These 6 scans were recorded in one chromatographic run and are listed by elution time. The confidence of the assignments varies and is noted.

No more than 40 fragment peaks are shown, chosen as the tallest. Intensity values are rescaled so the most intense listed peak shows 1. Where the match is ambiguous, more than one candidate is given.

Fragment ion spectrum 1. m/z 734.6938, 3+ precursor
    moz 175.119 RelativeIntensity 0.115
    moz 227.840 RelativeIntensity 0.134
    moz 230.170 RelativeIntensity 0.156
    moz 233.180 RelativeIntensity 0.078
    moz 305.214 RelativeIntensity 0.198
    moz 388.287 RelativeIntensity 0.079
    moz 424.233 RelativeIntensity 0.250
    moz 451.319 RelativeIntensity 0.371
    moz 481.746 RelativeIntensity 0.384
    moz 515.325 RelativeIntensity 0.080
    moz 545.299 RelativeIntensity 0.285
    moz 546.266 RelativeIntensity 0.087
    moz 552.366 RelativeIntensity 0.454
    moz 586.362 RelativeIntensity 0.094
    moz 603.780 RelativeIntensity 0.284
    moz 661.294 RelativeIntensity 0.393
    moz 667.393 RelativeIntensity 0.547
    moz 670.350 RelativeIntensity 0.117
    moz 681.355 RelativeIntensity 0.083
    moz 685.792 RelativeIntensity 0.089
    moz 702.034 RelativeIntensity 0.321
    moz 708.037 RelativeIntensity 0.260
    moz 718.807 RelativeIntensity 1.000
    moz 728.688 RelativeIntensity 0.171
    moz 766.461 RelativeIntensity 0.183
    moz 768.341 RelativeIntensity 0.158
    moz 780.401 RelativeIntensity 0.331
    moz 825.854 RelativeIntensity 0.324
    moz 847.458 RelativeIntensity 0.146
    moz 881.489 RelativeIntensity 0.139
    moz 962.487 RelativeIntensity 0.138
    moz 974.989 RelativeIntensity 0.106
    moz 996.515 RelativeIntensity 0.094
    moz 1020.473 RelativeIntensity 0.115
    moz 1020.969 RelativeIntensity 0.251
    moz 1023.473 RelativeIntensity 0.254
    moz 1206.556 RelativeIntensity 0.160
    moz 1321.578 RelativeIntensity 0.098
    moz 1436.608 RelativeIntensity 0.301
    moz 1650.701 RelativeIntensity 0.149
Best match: [TMTpro]-RAAEDDEDDDVDTK[TMTpro]
Assignment confidence: firm
Calculated mass: 2201.0581 Da
Intensity explained: 69%
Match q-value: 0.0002
Organism: Homo sapiens
Assigned peaks: 305.214 = cleaved tag, 424.233 = b5++, 451.319 = y1, 481.746 = b6++, 515.325 = b2-NH3, 546.266 = b7++, 552.366 = y2, 586.362 = b3-NH3, 603.780 = b8++, 661.294 = b9++, 667.393 = y3, 718.807 = b10++, 728.688 = precursor-H2O+++, 766.461 = y4, 768.341 = b11++, 825.854 = b12++, 847.458 = b5, 881.489 = y5, 962.487 = b6, 996.515 = y6, 1206.556 = b8, 1321.578 = b9, 1436.608 = b10, 1650.701 = b12

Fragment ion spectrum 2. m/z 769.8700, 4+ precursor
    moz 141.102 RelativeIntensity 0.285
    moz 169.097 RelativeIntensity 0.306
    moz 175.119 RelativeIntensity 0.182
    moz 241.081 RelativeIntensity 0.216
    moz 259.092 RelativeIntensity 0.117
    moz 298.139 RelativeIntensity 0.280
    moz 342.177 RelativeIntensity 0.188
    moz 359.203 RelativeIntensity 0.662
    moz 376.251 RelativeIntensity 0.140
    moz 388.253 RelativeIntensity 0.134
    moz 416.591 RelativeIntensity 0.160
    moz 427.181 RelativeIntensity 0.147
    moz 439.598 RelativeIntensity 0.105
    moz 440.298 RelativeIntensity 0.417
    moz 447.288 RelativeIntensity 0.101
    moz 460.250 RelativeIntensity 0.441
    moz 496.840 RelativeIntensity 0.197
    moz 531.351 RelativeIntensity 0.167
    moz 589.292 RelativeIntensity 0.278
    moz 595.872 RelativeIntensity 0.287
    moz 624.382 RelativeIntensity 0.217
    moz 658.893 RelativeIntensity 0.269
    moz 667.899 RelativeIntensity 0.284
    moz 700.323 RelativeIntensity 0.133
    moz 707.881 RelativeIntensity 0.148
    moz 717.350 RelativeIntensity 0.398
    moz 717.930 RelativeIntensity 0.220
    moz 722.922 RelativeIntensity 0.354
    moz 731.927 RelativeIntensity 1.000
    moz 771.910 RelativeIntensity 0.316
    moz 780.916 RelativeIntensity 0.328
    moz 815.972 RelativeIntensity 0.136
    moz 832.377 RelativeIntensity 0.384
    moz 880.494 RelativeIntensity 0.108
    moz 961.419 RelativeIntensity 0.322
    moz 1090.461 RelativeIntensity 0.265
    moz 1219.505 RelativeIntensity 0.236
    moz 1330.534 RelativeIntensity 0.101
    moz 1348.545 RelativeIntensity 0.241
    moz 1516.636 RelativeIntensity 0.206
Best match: [TMTpro]-AAK[TMTpro]LS[Phospho]EGSQPAEEEEDQETPSR
Assignment confidence: firm
Calculated mass: 3075.4531 Da
Intensity explained: 88%
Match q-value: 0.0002
Organism: Homo sapiens
Assigned peaks: 141.102 = PA-CO internal, 169.097 = PA internal, 175.119 = y1, 241.081 = EE-H2O internal, 259.092 = EE internal, 298.139 = PAE internal, 342.177 = y3-NH3, 359.203 = y3, 376.251 = b1, 427.181 = PAEE internal, 440.298 = b3++, 447.288 = b2, 460.250 = y4, 496.840 = b4++, 531.351 = b5-H3PO4++, 589.292 = y5, 595.872 = b6-H3PO4++, 624.382 = b7-H3PO4++, 667.899 = b8-H3PO4++, 700.323 = y6-NH3, 707.881 = b8-H2O++, 717.350 = y6, 731.927 = b9-H3PO4++, 771.910 = b9-H2O++, 780.916 = b9++, 815.972 = b11-H3PO4++, 832.377 = y7, 880.494 = b12-H3PO4++, 961.419 = y8, 1090.461 = y9, 1219.505 = y10, 1330.534 = y11-H2O, 1348.545 = y11, 1516.636 = y13

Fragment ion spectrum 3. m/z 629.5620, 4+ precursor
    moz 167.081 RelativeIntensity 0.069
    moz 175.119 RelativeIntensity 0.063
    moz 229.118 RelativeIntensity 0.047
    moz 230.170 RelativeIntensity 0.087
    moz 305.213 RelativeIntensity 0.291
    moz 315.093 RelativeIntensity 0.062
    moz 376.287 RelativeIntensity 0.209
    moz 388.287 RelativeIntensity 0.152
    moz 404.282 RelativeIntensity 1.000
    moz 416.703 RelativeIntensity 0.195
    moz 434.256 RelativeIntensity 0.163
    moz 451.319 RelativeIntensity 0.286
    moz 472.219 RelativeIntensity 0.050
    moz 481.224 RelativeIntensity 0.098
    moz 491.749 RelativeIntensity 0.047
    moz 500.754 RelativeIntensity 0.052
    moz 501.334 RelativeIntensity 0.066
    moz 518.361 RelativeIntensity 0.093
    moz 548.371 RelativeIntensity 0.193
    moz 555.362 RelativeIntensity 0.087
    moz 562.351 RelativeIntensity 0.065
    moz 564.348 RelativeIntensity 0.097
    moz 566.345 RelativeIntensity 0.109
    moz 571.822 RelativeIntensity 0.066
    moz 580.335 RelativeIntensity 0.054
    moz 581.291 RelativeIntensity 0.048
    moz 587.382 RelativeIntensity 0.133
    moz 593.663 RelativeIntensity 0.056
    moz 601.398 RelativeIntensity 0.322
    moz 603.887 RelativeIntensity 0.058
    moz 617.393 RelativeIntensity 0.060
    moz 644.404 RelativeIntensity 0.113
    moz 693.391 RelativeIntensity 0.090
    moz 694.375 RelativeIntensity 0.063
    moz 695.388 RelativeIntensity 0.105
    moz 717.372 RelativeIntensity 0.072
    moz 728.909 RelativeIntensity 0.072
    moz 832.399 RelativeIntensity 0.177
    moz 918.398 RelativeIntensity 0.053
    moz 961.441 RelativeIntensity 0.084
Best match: [TMTpro]-EVS[Phospho]DDEAEEK[TMTpro]EDK[TMTpro]
Assignment confidence: firm
Calculated mass: 2514.2196 Da
Intensity explained: 30%
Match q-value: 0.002
Organism: Homo sapiens
Assigned peaks: 305.213 = cleaved tag, 434.256 = b1, 451.319 = y1, 564.348 = y4++, 566.345 = y2, 693.391 = y6++, 695.388 = y3, 717.372 = b4-H3PO4, 728.909 = y7++, 832.399 = b5-H3PO4, 961.441 = b6-H3PO4

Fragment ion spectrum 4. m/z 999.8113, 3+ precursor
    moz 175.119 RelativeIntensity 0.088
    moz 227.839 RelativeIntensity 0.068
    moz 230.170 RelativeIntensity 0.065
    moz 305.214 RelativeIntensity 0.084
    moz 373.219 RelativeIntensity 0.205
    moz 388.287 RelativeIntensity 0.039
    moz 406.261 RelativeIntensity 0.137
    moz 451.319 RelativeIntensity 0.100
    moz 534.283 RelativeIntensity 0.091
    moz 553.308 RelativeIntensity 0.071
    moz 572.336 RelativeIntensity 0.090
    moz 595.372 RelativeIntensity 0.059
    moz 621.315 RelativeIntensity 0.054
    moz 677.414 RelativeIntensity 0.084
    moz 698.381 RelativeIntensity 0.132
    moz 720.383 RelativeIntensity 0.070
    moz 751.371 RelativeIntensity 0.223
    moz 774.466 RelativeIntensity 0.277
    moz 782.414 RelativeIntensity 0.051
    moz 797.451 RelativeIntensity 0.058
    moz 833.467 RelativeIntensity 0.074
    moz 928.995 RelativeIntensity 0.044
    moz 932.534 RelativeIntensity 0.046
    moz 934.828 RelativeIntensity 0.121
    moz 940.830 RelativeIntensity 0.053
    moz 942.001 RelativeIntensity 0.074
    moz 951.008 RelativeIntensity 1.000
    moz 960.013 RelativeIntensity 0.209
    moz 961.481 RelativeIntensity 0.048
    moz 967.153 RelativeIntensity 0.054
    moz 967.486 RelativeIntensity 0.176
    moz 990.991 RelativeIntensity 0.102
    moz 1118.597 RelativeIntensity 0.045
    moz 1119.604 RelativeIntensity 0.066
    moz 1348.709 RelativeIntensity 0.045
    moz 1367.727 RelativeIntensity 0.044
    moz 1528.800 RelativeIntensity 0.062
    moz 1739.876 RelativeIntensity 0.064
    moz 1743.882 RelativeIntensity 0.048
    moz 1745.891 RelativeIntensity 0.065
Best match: [TMTpro]-TPS[Phospho]PK[TMTpro]EEDEEPES[Phospho]PPEK[TMTpro]
Assignment confidence: good
Calculated mass: 2996.4126 Da
Intensity explained: 24%
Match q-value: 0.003
Organism: Homo sapiens
Assigned peaks: 305.214 = cleaved tag, 406.261 = b1, 451.319 = y1, 572.336 = b3-H3PO4, 677.414 = y3, 720.383 = b7-H2O++, 774.466 = y4, 967.153 = precursor-H3PO4+++, 967.486 = precursor-H3PO4+++ 13C

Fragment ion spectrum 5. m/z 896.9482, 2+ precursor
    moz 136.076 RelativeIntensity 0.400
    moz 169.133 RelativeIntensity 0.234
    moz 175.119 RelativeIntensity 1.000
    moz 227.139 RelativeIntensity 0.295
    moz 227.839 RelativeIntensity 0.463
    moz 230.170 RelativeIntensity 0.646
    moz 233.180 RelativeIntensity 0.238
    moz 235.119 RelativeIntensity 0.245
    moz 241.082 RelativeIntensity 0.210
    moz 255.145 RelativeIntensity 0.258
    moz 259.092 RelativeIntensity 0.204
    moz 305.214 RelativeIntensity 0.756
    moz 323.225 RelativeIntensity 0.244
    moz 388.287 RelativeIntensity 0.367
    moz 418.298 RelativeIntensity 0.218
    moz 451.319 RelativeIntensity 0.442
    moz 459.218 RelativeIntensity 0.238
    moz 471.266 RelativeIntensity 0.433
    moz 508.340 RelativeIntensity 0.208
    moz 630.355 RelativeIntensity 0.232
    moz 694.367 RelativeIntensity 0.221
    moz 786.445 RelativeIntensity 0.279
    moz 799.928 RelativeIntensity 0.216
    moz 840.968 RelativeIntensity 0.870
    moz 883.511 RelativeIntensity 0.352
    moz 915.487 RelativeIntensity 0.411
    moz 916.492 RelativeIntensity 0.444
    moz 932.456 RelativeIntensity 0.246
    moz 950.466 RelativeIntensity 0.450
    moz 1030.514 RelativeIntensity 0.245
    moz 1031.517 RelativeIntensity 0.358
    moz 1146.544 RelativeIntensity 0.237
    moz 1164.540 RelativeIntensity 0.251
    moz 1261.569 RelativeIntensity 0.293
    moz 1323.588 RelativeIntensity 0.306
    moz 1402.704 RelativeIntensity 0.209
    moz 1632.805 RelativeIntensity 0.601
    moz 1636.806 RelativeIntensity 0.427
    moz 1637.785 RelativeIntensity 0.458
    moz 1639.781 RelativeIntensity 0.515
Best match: [TMTpro]-LDDDDEGVPSSALR
Assignment confidence: good
Calculated mass: 1791.8811 Da
Intensity explained: 24%
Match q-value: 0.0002
Organism: Homo sapiens
Assigned peaks: 175.119 = y1, 305.214 = cleaved tag, 418.298 = b1, 630.355 = y6, 786.445 = y8, 915.487 = y9, 916.492 = y9 13C, 1030.514 = y10

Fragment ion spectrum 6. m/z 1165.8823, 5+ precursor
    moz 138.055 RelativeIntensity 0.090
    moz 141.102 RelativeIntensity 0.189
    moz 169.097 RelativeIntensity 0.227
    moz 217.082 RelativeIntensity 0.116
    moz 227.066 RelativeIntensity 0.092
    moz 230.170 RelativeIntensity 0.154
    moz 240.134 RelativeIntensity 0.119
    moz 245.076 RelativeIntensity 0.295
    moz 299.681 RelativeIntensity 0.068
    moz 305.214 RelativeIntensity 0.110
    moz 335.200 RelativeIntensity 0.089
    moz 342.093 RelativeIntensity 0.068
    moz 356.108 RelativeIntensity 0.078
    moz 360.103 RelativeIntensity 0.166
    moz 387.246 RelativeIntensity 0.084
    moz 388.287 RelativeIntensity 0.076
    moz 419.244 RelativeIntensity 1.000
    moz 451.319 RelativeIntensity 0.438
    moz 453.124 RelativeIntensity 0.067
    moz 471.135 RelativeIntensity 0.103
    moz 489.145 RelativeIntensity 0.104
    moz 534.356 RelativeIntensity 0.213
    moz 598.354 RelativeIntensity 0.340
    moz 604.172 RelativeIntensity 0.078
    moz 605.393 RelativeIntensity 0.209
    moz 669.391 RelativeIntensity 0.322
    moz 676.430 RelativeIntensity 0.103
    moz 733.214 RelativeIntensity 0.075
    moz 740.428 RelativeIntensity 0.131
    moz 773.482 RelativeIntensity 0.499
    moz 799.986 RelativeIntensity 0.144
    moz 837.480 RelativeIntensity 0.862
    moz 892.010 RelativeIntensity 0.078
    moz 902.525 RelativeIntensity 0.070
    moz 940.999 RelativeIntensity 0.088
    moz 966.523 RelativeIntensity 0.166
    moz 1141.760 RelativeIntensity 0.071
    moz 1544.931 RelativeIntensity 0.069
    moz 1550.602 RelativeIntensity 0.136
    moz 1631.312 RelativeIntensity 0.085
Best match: [TMTpro]-NAK[TMTpro]K[TMTpro]EDS[Phospho]DEEEDDDS[Phospho]EEDEEDDEDEDEDEDEIEPAAM[Oxidation]K[TMTpro]
Assignment confidence: tentative
Assigned peaks: 141.102 = PA-CO internal, 169.097 = PA internal, 217.082 = ED-CO internal, 227.066 = ED-H2O internal, 240.134 = PAA internal, 245.076 = ED internal, 299.681 = y2++, 305.214 = cleaved tag, 335.200 = y3++, 342.093 = EDD-H2O internal, 360.103 = EDD internal, 387.246 = y5-CH4SO++, 419.244 = y5++, 451.319 = y1, 489.145 = EEDD internal, 534.356 = y2-CH4SO, 598.354 = y2, 605.393 = y3-CH4SO, 669.391 = y3, 676.430 = y4-CH4SO, 740.428 = y4, 773.482 = y5-CH4SO, 799.986 = b6++, 837.480 = y5, 892.010 = b8-H3PO4++, 902.525 = y6-CH4SO, 940.999 = b8++, 966.523 = y6

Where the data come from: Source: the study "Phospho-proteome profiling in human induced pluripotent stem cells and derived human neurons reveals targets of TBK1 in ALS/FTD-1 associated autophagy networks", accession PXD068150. Sample organism: Homo sapiens. Recorded for this sample: method: TMTpro 18-plex, Orbitrap HCD MS2. Proteolytic enzyme: trypsin. Ions fragmented via HCD.